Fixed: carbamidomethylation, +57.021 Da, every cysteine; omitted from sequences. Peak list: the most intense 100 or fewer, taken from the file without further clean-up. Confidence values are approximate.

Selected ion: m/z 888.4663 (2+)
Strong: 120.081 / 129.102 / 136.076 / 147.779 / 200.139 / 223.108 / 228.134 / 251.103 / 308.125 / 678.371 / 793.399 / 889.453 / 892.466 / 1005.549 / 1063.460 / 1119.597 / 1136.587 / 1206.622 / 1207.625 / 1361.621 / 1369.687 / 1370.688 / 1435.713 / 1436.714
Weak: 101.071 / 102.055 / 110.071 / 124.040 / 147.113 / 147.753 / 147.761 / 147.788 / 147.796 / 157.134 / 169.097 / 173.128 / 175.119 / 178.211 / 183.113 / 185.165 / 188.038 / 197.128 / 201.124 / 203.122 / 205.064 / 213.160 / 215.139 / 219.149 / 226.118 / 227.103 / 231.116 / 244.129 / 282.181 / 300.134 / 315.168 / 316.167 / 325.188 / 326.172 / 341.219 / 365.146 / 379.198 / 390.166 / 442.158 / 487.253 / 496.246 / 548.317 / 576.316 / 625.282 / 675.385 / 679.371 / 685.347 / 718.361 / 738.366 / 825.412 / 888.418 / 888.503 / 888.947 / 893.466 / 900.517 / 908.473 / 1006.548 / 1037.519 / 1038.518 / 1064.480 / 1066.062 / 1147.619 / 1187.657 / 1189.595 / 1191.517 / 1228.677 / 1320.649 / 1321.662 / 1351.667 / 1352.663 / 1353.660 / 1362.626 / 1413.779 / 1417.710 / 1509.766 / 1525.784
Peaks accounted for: y1 at 147.113; y4 at 496.246; y5 at 625.282; y6 at 738.366; y8 at 908.473; y9 at 1037.519; y10 at 1136.587; y12 at 1435.713; y12++ at 718.361; b2 at 228.134; b3 at 341.219; y1-H2O at 129.102; y3-H2O at 315.168; y11-H2O at 1320.649; y12-H2O at 1417.710; a2 at 200.139; Imm-E at 102.055; Imm-Y at 136.076; y9 M+1 at 1038.518; y11-H2O M+1 at 1321.662; y12 M+1 at 1436.714
Call: NLLPW[Oxidation]VEGLLEYGEK (very strong, 99%)
Modifications: oxidation on W5
Molecular formula: C83H126N18O25
Explained intensity: 25%
Stretches of unproven order: N1-L2, P4-W5, G8-L9, Y12-E14

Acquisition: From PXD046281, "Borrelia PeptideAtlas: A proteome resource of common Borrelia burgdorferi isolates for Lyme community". Organism of origin: Borreliella burgdorferi. Conditions of this sample: run type: fraction series; strain: B31-5A4; extract: total proteome, high pH reversed-phase fractionation; fraction: fraction 9.